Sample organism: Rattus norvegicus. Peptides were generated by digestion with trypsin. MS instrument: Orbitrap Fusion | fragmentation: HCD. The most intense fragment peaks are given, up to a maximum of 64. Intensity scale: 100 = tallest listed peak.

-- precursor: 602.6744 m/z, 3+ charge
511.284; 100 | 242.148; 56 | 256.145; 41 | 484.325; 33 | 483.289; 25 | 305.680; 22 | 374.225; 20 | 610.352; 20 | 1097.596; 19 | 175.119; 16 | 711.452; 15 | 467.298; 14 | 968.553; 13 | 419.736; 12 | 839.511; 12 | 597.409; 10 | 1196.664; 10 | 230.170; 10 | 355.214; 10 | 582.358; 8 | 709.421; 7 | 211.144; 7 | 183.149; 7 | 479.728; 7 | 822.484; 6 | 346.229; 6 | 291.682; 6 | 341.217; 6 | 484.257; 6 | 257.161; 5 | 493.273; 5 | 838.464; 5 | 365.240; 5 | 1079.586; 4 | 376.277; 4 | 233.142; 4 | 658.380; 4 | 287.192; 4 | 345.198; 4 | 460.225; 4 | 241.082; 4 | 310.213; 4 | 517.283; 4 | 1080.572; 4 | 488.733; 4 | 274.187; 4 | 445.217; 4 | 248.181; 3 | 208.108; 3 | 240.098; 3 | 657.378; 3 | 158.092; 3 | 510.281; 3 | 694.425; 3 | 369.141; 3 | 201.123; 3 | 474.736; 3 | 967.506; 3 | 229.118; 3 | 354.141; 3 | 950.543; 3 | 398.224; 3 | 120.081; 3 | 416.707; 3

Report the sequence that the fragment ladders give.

With m/z 602.6744 and charge 3+, the precursor has a neutral mass of 1805.001 Da.

The y-ion series, read from the C-terminus, with a start of 19.018 (water plus a proton):
y1 175.119: +156.101 = R
y2 274.187: +99.068 = V
y4 484.325: +210.138 = a gap consistent with L/I + P
y5 597.409: +113.084 = L/I
y6 711.452: +114.043 = N
y7 839.511: +128.059 = Q
y8 968.553: +129.042 = E
y9 1097.596: +129.043 = E
y10 1196.664: +99.068 = V
Subtract the last y ion from the whole peptide (MH+): 609.34 = a gap (residues unknown)

For the b series, read from the N-terminus and start from a proton (1.007):
b1 287.192: +286.185 = G with the terminal +229.16
b2 374.225: +87.033 = S
b3 511.284: +137.059 = H
b4 610.352: +99.068 = V
b5 709.421: +99.069 = V
b6 838.464: +129.043 = E
b7 967.506: +129.042 = E

Together the steps give [TMT6plex]-GSHVVEEQNL<gap 210.138>VR, with each open stretch written as its mass. L = Leu or Ile.

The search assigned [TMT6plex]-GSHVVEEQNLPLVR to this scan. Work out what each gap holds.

PL weighs 210.137, for the gap of 210.138.
Whole peptide: calculated 1805.000 Da, measured 1805.001.

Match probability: 99%
What each peak is: 158.092 y1-NH3; 175.119 y1; 183.149 internal-LP-CO; 201.123 internal-VE-CO; 211.144 internal-LP; 229.118 internal-VE; 230.170 intact tag; 256.145 b3++; 257.161 y2-NH3; 274.187 y2; 287.192 b1; 305.680 b4++; 310.213 internal-PLV; 346.229 a2; 355.214 b5++; 374.225 b2; 419.736 b6++; 467.298 y4-NH3; 483.289 a3; 484.257 b7++; 484.325 y4; 493.273 b3-H2O; 511.284 b3; 582.358 a4; 597.409 y5; 610.352 b4; 694.425 y6-NH3; 709.421 b5; 711.452 y6; 822.484 y7-NH3; 838.464 b6; 839.511 y7; 950.543 y8-H2O; 967.506 b7; 968.553 y8; 1079.586 y9-H2O; 1080.572 y9-NH3; 1097.596 y9; 1196.664 y10